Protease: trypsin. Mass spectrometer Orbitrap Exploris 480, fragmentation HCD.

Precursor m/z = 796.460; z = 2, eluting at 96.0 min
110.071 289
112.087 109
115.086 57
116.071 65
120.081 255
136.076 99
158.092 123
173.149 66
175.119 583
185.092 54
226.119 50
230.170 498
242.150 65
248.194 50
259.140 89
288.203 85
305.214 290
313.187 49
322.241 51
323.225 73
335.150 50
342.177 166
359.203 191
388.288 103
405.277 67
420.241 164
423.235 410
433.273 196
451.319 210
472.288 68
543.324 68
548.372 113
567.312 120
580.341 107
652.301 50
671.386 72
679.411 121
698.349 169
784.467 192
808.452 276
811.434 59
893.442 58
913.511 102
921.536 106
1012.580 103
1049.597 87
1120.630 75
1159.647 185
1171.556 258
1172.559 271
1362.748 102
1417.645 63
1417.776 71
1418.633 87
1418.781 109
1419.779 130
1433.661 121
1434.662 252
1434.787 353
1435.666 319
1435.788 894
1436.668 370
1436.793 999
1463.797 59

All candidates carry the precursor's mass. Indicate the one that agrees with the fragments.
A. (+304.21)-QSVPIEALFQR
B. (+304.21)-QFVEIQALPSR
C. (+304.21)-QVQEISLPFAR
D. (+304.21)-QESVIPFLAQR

B: (+304.21)-QFVEIQALPSR. Match counts for b and y ions: 4 for A, 16 for B, 4 for C and 5 for D.

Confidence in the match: very high, 99%
Annotation:
m/z 112.087: imm. R-NH3
m/z 120.081: imm. F
m/z 158.092: y1-NH3
m/z 175.119: y1
m/z 305.214: tag ion
m/z 313.187: internal-IQA
m/z 342.177: y3-NH3
m/z 359.203: y3
m/z 405.277: a1
m/z 433.273: b1
m/z 472.288: y4
m/z 543.324: y5
m/z 580.341: b2
m/z 671.386: y6
m/z 679.411: b3
m/z 784.467: y7
m/z 808.452: b4
m/z 913.511: y8
m/z 921.536: b5
m/z 1012.580: y9
m/z 1049.597: b6
m/z 1120.630: b7
m/z 1159.647: y10
Probable co-eluting peptide: (+304.21)-DFMIQGGDFTR, 2+, precursor 795.90. Ions: y3 423.235, b2 567.312, y6 652.301, b3 698.349, b4 811.434, y8 893.442, y10 1171.556